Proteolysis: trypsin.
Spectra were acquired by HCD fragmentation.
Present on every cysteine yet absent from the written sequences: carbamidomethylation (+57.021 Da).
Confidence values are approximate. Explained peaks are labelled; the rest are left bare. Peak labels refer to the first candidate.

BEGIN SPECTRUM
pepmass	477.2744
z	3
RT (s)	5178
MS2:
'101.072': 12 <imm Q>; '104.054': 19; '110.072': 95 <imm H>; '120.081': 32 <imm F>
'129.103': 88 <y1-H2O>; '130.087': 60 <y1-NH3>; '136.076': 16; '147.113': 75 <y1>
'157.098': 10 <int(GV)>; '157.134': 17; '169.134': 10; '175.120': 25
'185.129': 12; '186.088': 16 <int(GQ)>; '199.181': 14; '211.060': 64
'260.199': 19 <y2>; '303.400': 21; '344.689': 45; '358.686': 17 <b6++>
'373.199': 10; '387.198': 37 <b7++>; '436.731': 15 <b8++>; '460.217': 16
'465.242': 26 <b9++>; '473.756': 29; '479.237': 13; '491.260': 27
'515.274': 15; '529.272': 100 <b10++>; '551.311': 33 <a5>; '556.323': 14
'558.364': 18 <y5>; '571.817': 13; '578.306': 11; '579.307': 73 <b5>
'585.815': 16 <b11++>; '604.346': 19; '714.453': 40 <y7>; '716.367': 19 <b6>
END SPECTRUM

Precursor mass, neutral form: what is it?
1428.801 Da, where the mass equals 3 times (m/z − 1.00728).

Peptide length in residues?
The peptide has 13 residues.

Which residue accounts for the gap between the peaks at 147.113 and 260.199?
Between the peaks lies a gap of 113.086, matching leucine or isoleucine (L/I), for which the residue mass is 113.084.

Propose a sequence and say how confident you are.
FRGFAHGVGQIIK 0.99

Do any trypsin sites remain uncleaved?
No cut occurred after R2, so the count is 1.

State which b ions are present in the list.
b5, b6, b7, b8, b9, b10 and b11.

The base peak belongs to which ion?
What appears at m/z 529.272 is b10++, namely the first 10 residues (FRGFAHGVGQ), charge 2+.

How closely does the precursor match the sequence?
The calculated value is m/z 477.2736, and the resulting error is +1.7 ppm.